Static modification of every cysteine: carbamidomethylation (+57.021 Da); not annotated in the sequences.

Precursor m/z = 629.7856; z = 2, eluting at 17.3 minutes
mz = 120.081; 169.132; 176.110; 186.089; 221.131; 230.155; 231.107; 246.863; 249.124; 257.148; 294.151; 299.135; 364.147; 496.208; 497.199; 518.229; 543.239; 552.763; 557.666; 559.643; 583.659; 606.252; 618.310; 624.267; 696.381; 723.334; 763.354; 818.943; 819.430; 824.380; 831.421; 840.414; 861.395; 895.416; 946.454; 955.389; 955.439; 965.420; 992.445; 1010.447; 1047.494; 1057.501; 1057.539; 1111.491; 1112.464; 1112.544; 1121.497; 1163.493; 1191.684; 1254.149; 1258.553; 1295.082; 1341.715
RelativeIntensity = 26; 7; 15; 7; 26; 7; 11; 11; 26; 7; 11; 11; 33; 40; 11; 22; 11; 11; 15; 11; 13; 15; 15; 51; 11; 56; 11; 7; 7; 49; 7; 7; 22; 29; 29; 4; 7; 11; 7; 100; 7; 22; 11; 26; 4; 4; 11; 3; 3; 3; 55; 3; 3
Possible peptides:
1) FTDATVQSDM(ox)K: very high
Mods: oxidation on M10 | Chemical formula: C52H83N13O21S | Monoisotopic mass: 1257.5547 Da | Explained intensity: 60% | Protein: Mediator of RNA polymerase II transcription subunit 37e (CEY00_Acc16859, A0A2R6QKF0) | Species: Actinidia chinensis | Precursor neutral mass: 1257.557 Da | Order not shown by the fragments: S8-D9
Ions assigned: y2 (294.151); y4 (496.208); y5 (624.267); y6 (723.334); y7 (824.380); y8 (895.416); y9 (1010.447); y10 (1111.491); b2 (249.124); b3 (364.147); b7 (763.354); b9 (965.420); b10 (1112.464); y5-H2O (606.252); y8-CH4SO (831.421); y9-H2O (992.445); y10-CH4SO (1047.494); b5-H2O (518.229); a2 (221.131); imm. F (120.081)

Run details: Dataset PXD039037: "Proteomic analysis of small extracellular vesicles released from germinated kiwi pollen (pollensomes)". The material is from Actinidia chinensis. The sample: material: extracellular vesicles from pollen; treatment: germinated pollen; medium: germination medium (10% sucrose, boric acid, calcium nitrate). Protease used: trypsin. Analysis was carried out on TripleTOF 6600.